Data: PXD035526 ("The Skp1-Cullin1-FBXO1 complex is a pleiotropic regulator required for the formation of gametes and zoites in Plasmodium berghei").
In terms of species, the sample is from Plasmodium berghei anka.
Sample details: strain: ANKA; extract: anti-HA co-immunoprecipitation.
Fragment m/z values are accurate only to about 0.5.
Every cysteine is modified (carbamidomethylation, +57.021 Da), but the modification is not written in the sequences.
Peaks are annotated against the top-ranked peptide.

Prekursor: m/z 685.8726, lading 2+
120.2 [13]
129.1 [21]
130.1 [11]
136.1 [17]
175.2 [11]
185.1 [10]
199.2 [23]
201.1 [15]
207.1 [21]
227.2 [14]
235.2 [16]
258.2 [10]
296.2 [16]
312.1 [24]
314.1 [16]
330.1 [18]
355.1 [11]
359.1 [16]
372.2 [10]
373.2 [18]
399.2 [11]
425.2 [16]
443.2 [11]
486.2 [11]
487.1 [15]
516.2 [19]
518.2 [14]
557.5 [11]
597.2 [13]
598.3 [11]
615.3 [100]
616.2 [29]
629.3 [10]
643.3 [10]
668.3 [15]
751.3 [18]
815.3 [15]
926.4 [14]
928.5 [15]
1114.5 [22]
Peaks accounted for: 129.1: y1-H2O+ | 312.1: b3-H2O+ | 330.1: b3+ | 425.2: b4-H2O+ | 443.2: b4+ | 518.2: y4+ | 597.2: y5-H2O+ | 615.3: y5+ | 616.2: y5+ iso1 | 643.3: b6+ | 815.3: y7+ | 928.5: y8+
Best candidate: ESILLSIPPCNK, probability 99%
Elemental formula: C60H103N15O19S | Cleavages seen: 6 of 11